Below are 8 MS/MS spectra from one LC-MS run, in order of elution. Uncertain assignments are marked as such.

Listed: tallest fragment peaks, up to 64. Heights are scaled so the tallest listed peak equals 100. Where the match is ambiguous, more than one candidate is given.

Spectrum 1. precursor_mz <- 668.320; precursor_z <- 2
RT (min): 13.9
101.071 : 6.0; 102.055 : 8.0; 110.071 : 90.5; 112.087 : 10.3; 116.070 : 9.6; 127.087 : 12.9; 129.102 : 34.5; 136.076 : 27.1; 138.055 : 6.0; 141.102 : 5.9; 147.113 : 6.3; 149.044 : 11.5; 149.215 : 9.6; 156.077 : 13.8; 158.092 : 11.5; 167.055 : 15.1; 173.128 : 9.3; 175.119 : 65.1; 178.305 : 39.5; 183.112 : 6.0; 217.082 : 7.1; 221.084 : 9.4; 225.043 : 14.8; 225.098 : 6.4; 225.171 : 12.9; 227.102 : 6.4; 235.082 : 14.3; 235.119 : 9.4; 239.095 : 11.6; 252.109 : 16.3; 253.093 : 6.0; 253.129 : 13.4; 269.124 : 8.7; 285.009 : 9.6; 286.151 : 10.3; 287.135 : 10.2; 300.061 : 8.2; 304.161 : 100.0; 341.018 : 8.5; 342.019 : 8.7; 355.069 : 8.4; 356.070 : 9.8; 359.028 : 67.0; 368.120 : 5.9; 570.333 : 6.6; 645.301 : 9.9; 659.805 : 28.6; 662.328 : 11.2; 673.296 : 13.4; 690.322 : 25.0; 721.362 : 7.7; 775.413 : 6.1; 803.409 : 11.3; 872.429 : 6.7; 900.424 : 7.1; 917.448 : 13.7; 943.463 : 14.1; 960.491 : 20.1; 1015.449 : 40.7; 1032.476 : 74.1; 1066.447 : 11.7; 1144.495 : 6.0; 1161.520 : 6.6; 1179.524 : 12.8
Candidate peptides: {"RLM[Dioxidation]QELNDER": 0.85}
Bond coverage: 7 of 9
Peak identities: {"304.161": "y2", "1032.476": "b8", "175.119": "y1", "1015.449": "b8-NH3", "659.805": "precursor-NH3++", "690.322": "b5", "917.448": "b7", "673.296": "b5-NH3", "1179.524": "y9", "1066.447": "y8", "158.092": "y1-NH3", "803.409": "b6", "662.328": "a5", "112.087": "immonium R-NH3", "286.151": "y2-H2O", "287.135": "y2-NH3", "102.055": "immonium E", "900.424": "b7-NH3", "1161.520": "b9", "775.413": "a6", "1144.495": "b9-NH3", "101.071": "immonium Q"}

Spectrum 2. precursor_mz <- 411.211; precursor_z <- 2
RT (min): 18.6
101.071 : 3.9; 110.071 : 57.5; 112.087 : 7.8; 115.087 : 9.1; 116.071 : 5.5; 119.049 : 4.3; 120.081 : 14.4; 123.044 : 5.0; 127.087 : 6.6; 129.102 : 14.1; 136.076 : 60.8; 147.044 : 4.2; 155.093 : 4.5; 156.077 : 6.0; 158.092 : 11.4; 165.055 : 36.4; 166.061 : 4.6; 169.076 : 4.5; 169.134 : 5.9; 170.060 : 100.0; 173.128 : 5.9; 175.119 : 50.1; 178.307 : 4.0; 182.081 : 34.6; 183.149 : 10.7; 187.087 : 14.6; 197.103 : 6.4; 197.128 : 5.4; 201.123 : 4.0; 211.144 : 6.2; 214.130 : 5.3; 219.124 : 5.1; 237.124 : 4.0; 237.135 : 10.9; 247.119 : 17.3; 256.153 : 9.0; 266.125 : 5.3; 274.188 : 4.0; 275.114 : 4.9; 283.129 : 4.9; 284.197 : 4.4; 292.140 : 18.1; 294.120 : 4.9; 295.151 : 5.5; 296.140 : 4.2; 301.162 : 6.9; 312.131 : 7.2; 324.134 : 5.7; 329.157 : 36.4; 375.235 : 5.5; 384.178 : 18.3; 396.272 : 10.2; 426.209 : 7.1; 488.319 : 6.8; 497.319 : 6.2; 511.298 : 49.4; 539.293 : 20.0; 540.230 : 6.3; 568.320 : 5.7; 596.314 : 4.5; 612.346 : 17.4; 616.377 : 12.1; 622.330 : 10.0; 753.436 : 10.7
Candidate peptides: {"RPDGITY": 0.35}
Peak identities: {"136.076": "immonium Y", "511.298": "a5", "182.081": "y1", "539.293": "b5", "237.135": "b2-NH3", "622.330": "b6-H2O", "112.087": "immonium R-NH3", "426.209": "b4", "283.129": "y2"}

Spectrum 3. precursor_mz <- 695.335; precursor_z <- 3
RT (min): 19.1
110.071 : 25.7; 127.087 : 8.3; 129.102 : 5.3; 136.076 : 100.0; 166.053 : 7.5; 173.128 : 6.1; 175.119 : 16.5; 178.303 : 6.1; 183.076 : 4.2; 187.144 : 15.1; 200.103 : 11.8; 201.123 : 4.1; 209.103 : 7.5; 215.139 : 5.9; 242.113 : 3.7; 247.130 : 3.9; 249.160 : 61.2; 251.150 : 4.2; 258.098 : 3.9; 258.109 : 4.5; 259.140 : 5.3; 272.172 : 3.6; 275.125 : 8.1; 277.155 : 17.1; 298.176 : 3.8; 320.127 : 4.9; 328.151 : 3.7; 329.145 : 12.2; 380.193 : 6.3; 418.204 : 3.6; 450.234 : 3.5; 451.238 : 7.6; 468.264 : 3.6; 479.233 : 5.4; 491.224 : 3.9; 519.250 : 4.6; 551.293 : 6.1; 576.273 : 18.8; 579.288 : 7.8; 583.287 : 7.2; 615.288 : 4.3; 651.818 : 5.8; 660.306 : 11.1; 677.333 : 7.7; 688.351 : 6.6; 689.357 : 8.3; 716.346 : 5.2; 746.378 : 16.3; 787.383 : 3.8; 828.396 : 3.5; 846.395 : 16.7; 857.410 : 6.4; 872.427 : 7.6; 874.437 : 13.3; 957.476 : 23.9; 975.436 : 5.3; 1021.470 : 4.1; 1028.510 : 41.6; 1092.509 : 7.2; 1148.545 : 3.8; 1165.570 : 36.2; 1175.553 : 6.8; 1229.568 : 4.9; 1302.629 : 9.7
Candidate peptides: {"YLAQELHHAM[Oxidation]QGIGTNER": 0.99}
Bond coverage: 11 of 17
Peak identities: {"136.076": "immonium Y", "249.160": "a2", "1028.510": "y10-CH4SO", "1165.570": "y11-CH4SO", "110.071": "immonium H", "957.476": "y9-CH4SO", "576.273": "y5", "277.155": "b2", "175.119": "y1", "746.378": "y7", "874.437": "y8", "329.145": "int AQE", "200.103": "int AQ", "1302.629": "y12-CH4SO", "689.357": "y6", "275.125": "int HH", "209.103": "int HA", "1092.509": "y10", "583.287": "y11-CH4SO++", "857.410": "y8-NH3", "380.193": "int ELH", "1229.568": "y11", "519.250": "y4", "258.109": "int QE", "615.288": "y11++", "251.150": "int LH", "1021.470": "y9", "247.130": "int HH-CO", "418.204": "y3"}

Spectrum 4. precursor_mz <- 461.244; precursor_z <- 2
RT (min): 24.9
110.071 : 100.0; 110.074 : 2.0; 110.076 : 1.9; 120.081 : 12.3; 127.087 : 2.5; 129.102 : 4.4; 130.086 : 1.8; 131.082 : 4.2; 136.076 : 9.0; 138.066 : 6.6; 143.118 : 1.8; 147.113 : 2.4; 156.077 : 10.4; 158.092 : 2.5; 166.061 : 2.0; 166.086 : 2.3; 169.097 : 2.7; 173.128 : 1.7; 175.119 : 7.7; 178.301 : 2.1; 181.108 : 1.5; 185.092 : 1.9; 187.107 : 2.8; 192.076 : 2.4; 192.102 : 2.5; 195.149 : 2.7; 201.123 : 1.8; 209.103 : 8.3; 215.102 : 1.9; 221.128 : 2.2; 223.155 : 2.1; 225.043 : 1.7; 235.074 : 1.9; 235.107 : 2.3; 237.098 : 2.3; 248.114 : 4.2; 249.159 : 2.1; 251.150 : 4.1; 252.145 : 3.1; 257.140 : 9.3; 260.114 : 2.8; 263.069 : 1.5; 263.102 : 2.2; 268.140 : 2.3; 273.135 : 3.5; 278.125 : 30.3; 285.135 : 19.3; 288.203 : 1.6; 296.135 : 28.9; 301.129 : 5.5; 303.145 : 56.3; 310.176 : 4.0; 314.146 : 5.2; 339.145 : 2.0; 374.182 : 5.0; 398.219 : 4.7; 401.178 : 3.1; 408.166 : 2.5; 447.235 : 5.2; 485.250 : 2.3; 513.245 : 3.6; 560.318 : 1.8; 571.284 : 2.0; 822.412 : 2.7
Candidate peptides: {"VDFLHYK": 0.85}
Bond coverage: 6 of 6
Peak identities: {"110.071": "immonium H", "120.081": "immonium F", "136.076": "immonium Y", "447.235": "y3", "398.219": "int FLH", "129.102": "y1-H2O", "310.176": "y2", "513.245": "int DFLH", "187.107": "a2", "822.412": "y6", "147.113": "y1", "215.102": "b2", "560.318": "y4", "130.086": "y1-NH3"}

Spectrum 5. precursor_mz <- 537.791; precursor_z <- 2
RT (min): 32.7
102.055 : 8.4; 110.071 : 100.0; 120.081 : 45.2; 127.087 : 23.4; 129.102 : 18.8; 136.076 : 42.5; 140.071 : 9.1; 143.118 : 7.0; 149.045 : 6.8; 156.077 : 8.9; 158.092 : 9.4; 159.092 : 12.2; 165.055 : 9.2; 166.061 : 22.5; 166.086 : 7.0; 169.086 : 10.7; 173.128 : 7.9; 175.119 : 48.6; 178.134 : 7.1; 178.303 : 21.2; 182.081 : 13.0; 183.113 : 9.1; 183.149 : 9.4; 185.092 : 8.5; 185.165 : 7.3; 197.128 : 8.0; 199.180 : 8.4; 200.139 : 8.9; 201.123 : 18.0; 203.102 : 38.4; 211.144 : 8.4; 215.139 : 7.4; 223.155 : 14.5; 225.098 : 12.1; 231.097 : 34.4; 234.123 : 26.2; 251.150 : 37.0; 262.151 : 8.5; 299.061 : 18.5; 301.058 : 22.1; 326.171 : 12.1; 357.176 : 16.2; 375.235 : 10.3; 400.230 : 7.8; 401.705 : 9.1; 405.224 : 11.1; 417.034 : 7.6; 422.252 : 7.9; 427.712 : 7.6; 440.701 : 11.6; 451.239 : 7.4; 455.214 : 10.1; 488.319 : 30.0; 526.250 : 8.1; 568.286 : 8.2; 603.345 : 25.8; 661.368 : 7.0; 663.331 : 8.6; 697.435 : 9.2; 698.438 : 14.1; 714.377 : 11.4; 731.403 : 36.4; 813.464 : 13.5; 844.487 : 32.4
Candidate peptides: {"TEIQDIISR": 0.99}
Bond coverage: 7 of 8
Peak identities: {"175.119": "y1", "203.102": "a2", "731.403": "y6", "231.097": "b2", "844.487": "y7", "488.319": "y4", "603.345": "y5", "357.176": "int IQD", "326.171": "b3-H2O", "714.377": "y6-NH3", "375.235": "y3", "455.214": "b4-NH3", "158.092": "y1-NH3", "262.151": "y2", "102.055": "immonium E"}

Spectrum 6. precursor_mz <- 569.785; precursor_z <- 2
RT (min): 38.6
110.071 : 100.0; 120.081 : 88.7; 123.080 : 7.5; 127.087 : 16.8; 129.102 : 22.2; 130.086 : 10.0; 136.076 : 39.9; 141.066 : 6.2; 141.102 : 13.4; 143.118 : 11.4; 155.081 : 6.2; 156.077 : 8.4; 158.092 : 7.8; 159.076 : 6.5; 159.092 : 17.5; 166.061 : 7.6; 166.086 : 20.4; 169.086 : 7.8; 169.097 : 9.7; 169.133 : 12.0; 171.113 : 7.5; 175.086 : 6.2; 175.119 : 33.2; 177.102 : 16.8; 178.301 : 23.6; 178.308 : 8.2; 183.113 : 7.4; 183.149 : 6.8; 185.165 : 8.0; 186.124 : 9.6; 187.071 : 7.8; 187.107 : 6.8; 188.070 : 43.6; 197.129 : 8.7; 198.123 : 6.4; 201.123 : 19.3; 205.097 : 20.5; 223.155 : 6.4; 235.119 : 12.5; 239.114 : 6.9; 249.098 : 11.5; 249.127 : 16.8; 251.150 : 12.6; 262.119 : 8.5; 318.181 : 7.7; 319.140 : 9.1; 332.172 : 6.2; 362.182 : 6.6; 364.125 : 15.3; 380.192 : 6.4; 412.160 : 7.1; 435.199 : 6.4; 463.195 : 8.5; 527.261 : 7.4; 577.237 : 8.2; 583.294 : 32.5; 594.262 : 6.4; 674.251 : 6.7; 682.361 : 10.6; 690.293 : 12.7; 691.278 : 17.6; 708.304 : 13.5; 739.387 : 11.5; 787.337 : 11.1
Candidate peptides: {"QHDVNNILW": 0.99}
Bond coverage: 4 of 8
Peak identities: {"110.071": "immonium H", "205.097": "y1", "691.278": "b6-NH3", "159.092": "immonium W", "364.125": "b3-NH3", "708.304": "b6", "690.293": "b6-H2O", "249.098": "b2-NH3", "463.195": "b4-NH3", "577.237": "b5-NH3", "318.181": "y2", "594.262": "b5"}

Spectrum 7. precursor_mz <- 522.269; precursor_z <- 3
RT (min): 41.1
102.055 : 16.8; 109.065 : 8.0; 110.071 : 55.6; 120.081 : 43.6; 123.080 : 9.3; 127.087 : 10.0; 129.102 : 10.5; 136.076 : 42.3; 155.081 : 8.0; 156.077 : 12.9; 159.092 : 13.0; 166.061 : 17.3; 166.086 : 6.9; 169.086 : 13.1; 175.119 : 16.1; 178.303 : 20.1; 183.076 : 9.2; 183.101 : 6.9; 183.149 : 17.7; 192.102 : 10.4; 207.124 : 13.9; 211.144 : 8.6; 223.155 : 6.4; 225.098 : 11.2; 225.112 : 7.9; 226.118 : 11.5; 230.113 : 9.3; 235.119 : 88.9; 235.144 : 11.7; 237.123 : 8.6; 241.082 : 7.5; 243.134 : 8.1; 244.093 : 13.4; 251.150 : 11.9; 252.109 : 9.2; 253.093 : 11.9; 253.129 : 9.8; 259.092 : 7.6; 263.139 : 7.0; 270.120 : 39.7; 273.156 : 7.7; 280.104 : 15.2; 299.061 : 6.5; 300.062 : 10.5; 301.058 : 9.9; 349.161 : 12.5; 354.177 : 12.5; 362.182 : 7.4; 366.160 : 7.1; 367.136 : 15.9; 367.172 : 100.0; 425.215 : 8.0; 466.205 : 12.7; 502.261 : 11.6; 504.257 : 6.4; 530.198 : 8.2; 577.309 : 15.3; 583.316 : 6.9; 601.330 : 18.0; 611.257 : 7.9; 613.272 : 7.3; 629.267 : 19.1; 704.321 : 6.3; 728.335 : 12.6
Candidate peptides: {"VYNHN[Deamidated]VFIPIPHN": 0.70, "VYN[Deamidated]HNVFIPIPHN": 0.30}
Peak identities for the first candidate: {"367.172": "y3", "110.071": "immonium H", "120.081": "immonium F", "136.076": "immonium Y", "270.120": "y2", "629.267": "b5", "367.136": "int NHN[Deamidated]", "577.309": "y5", "466.205": "int NHN[Deamidated]V", "728.335": "b6", "349.161": "y3-H2O", "253.093": "y2-NH3", "235.144": "a2", "252.109": "y2-H2O", "530.198": "int YNHN[Deamidated]", "611.257": "b5-H2O", "263.139": "b2"}

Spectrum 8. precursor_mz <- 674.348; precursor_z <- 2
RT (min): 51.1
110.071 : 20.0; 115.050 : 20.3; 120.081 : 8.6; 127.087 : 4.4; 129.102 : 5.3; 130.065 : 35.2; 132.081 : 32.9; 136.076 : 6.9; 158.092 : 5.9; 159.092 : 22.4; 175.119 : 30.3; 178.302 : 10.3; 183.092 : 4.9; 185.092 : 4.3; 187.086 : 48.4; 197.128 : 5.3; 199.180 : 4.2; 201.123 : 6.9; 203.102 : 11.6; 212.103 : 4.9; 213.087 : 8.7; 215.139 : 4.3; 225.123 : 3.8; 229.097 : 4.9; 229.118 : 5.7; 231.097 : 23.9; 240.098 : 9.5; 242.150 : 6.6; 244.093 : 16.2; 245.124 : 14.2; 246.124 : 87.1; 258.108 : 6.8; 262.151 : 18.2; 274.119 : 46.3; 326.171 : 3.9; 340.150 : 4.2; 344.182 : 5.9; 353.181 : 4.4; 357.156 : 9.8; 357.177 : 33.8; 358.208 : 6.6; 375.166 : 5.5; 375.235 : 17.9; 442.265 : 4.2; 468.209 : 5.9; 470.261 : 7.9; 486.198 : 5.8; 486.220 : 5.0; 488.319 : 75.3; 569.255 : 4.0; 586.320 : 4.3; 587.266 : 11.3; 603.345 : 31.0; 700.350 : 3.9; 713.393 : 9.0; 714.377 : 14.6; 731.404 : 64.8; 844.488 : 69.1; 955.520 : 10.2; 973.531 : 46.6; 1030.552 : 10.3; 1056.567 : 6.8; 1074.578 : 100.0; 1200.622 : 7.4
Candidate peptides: {"SWTEIQDIISR": 0.99}
Bond coverage: 9 of 10
Peak identities: {"1074.578": "y9", "246.124": "a2", "488.319": "y4", "844.488": "y7", "731.404": "y6", "973.531": "y8", "274.119": "b2", "357.177": "int IQD", "603.345": "y5", "175.119": "y1", "231.097": "int TE", "159.092": "immonium W", "262.151": "y2", "375.235": "y3", "244.093": "int QD", "714.377": "y6-NH3", "245.124": "y2-NH3", "203.102": "int TE-CO", "955.520": "y8-H2O", "357.156": "b3-H2O", "713.393": "y6-H2O", "213.087": "int TE-H2O", "470.261": "int IQDI", "201.123": "int IS", "1056.567": "y9-H2O", "242.150": "int IQ", "358.208": "y3-NH3", "344.182": "int TEI", "158.092": "y1-NH3", "486.198": "b4-H2O", "229.118": "int DI", "375.166": "b3", "486.220": "int EIQD", "586.320": "y5-NH3", "326.171": "int TEI-H2O"}

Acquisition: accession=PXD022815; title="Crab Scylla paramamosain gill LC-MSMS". Sample species: Scylla paramamosain. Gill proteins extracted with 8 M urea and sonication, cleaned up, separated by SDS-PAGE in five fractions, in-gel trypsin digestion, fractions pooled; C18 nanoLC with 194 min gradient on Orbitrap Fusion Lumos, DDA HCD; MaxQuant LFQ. The peptides come from proteins digested with trypsin. These are HCD spectra acquired on Orbitrap Fusion Lumos.